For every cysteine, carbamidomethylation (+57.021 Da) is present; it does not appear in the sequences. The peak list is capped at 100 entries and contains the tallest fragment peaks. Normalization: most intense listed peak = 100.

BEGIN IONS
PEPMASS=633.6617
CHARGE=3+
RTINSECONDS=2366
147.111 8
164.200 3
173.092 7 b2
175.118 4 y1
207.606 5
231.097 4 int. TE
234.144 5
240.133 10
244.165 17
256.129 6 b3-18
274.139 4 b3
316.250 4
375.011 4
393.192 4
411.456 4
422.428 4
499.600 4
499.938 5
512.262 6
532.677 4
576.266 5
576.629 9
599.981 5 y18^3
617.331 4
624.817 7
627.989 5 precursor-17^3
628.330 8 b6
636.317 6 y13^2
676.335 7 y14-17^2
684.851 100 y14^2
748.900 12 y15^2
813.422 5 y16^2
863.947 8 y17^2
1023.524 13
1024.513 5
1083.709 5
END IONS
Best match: TATEKPGPAEAARQASASR, 0.90
Elemental formula: C77H131N27O29
Theoretical neutral mass: 1897.9606 Da
Error: +1.4 ppm
Organism: Homo sapiens
Measured neutral mass: 1897.963 Da
Order not shown by the fragments: G7-S18

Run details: The study's record names Homo sapiens and Mus musculus. The enzyme used for digestion was trypsin. The mass spectrometer was Q Exactive.